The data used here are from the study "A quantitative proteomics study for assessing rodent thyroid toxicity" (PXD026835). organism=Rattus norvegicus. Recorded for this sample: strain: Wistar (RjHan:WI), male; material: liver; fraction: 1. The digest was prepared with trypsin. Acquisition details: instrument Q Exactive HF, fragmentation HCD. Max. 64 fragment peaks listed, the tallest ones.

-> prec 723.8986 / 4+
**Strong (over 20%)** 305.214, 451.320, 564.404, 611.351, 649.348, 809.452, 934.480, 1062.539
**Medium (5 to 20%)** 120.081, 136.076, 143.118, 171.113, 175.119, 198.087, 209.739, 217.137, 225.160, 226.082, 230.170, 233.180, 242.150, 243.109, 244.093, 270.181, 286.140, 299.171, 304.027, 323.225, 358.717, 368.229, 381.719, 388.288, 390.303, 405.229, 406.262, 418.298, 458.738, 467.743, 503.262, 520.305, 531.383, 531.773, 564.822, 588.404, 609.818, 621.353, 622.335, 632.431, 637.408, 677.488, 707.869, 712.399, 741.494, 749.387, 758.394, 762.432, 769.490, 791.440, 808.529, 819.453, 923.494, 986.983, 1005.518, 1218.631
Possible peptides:
  (+304.21)-TNELGDAGVGLVLQGLQNPTC(+57.02)K(+304.21) (confidence 0.99)
Elemental formula: C112[13C]14H212N30[15N]4O40S
Precursor mass error: -0.7 ppm
Intensity explained: 58%
Bonds covered: 14 of 21
From protein: Ribonuclease inhibitor (Rnh1, P29315)
Residues: 60-81
Precursor neutral mass: 2891.565 Da
Residues whose order the peaks leave open: V9-G10, L11-Q17
Matched peaks: y1 = 451.32, b3 = 649.35, y4 = 809.45, y2 = 611.35, b8 = 1062.54, b6 = 934.48, tag ion = 305.21, b4 = 762.43, internal LQG = 299.17, b2 = 520.31, internal LG = 171.11, y3 = 712.40, internal VGL = 270.18, y4^2+ = 405.23, internal LQ = 242.15, b7 = 1005.52, b1 = 406.26, internal LGD = 286.14, y5 = 923.49, internal LG-CO = 143.12, a3 = 621.35, b5 = 819.45, b10 = 1218.63, internal QN = 243.11, internal NE = 244.09, internal NE-H2O = 226.08, y4-H2O = 791.44